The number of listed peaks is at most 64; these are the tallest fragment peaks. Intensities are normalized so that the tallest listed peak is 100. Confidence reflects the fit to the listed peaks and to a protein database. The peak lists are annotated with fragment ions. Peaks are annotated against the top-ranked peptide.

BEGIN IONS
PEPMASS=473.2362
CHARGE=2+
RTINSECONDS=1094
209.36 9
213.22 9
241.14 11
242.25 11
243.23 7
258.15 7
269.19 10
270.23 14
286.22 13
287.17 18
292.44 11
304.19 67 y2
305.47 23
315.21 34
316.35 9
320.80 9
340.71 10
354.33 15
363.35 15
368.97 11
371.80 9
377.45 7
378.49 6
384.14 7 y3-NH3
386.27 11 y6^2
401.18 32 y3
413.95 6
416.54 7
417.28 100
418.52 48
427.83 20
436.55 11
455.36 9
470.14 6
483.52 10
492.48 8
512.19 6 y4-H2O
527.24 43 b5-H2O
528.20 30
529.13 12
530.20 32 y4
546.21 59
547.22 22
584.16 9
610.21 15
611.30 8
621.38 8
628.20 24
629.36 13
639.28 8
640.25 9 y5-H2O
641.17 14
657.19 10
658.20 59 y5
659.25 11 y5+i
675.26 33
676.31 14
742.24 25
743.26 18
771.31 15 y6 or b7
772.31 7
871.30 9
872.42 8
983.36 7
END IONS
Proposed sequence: SSIQEPER
P(correct): 99%
Other candidates: none close
Elemental formula: C38H64N12O16
Matched intensity: 26%
Backbone bonds with an ion: 5 of 7
Protein match: Oxaloacetate tautomerase YisK (yisK, O06724)
Position in protein: 212-219
Taxon: Bacillus subtilis
Precursor neutral mass: 944.458 Da
Residues whose order the peaks leave open: E7-R8

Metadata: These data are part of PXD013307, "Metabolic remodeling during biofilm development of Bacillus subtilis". Taxonomy: Bacillus subtilis subsp. subtilis NCIB 3610 = ATCC 6051 = DSM 10. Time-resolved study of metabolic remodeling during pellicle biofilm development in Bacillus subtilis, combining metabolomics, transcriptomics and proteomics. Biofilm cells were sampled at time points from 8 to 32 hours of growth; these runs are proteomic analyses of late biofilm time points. Sample conditions: strain: NCIB 3610; material: pellicle biofilm cells; time: 28 h. The enzyme used for digestion was trypsin. For these spectra the fragmentation method was HCD. MS2 resolution: low (0.5 m/z tolerance).